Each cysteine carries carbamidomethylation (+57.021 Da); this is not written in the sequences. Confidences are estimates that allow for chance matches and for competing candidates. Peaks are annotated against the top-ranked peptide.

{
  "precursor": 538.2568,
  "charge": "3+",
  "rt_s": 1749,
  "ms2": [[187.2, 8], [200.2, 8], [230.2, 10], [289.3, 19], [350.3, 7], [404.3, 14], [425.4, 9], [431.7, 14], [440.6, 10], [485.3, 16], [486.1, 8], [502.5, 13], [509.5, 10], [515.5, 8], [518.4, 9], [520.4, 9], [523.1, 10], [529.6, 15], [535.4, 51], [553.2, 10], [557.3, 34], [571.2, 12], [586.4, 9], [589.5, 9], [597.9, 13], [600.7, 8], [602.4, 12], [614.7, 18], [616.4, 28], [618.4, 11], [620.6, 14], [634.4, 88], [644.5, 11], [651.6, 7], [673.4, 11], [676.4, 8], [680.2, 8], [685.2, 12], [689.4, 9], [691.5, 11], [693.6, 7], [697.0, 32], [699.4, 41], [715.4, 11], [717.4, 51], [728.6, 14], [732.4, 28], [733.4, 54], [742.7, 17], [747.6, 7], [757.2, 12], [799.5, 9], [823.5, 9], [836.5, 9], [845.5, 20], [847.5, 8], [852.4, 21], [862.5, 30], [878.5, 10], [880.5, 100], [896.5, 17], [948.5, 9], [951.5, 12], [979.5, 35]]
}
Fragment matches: 289.3 [y2] | 404.3 [y3] | 535.4 [y4] | 634.4 [y5] | 733.4 [y6] | 896.5 [y7] | 485.3 [b4] | 616.4 [b5] | 717.4 [b6] | 880.5 [b7] | 979.5 [b8] | 699.4 [b6-18] | 350.3 [b6-18^2+] | 862.5 [b7-18]
Likeliest peptide: RNVDMTYVVMDNR
P(correct): 99%
Mods: none
Theoretical neutral mass: 1611.7497 Da
Precursor error: -0.7 ppm
Bond coverage: 8 of 12
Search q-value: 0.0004
Observed mass: 1611.749 Da
Residues whose order the peaks leave open: R1-D4, N12-R13

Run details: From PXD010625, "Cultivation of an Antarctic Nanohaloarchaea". The sample: run type: fraction series; organism: Candidatus Nanohaloarchaeum antarcticus with Halorubrum lacusprofundi (enrichment co-culture); material: cells (whole cell protein extract); extract: SDS-PAGE gel slice, in-gel trypsin digest; fraction: gel slice below 52 kDa. The protease used was trypsin. Mass spectrometer used: Orbitrap Fusion Lumos. Fragment tolerance: 0.5 m/z.